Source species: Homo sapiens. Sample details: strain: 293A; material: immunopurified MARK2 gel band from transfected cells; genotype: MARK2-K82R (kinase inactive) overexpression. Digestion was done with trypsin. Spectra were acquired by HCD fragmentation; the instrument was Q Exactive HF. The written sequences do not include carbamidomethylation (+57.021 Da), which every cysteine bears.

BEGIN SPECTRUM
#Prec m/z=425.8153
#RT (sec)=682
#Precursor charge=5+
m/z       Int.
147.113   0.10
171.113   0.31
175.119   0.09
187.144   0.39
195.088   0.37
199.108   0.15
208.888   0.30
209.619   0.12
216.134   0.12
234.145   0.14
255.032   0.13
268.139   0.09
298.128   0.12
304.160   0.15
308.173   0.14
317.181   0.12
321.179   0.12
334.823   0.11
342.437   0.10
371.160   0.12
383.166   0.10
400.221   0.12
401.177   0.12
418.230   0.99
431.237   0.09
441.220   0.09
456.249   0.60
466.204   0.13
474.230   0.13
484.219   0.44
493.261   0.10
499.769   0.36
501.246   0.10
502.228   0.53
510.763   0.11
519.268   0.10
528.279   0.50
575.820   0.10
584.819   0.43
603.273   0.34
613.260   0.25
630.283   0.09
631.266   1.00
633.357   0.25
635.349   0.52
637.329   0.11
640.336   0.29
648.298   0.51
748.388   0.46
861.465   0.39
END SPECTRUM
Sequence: ERDTEQPTLGHLDSKPSSK
Conf.: confident
Bond coverage: 15 of 18
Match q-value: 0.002
Source protein: Serine/threonine-protein kinase MARK2 (MARK2, Q7KZI7)
Location: 13-31
Measured neutral mass: 2124.040 Da
Termini: one end was not made by the enzyme
Interpreted peaks: y_1 at 147.113 | y_2 at 234.145 | y_3 at 321.179 | y_4 at 418.230 | y_4^2 at 209.619 | y_6 at 633.357 | y_6^2 at 317.181 | y_7 at 748.388 | y_8 at 861.465 | y_8^2 at 431.237 | y_9^2 at 499.769 | y_10^2 at 528.279 | y_11^2 at 584.819 | y_12^2 at 635.349 | y_13^3 at 456.249 | b_3 at 401.177 | b_4 at 502.228 | b_5 at 631.266 | y_2-18 at 216.134 | y_4-18 at 400.221 | y_6-18^2 at 308.173 | y_10-18^2 at 519.268 | y_11-18^2 at 575.820 | b_2-18 at 268.139 | b_3-18 at 383.166 | b_4-18 at 484.219 | b_5-18 at 613.260 | b_6-18^2 at 371.160 | a_4 at 474.230 | a_5 at 603.273 | internal LG at 171.113 | internal GH at 195.088 | internal PT at 199.108